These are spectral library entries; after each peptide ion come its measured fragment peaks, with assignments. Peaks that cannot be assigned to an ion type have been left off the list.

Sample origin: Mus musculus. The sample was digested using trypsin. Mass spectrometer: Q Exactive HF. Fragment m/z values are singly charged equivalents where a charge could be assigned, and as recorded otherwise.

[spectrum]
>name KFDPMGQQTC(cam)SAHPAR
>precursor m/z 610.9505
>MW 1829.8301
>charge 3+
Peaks
[101.0716,0.13] imm(Q)
[104.0535,0.05] imm(M)
[110.0718,0.30] imm(H)
[120.0811,0.07] imm(F)
[133.0434,0.04] imm(C(cam))
[175.1194,0.25] y1
[186.0875,0.06] internal GQ
[201.1059,0.09] internal PM-CO
[229.1011,0.07] internal PM
[240.6376,0.10] y4²⁺
[258.1607,0.06] b2-H2O
[276.1564,0.05] y5²⁺
[343.2094,1.00] y3
[391.1980,0.53] b3
[414.1817,0.05] internal PMGQ
[480.2688,0.22] y4
[517.2434,0.04] b9²⁺
[551.3064,0.05] y5
[606.7819,0.13] y11²⁺
[619.2916,0.11] b5
[638.3364,0.20] y6
[798.3677,0.30] y7
[804.3729,0.03] b7
[899.4170,0.25] y8
[1027.4747,0.12] y9
[1212.5530,0.04] y11
[1440.6493,0.62] y13
[1555.6768,0.09] y14
[1830.8418,0.30] p
Posterior probability: 99%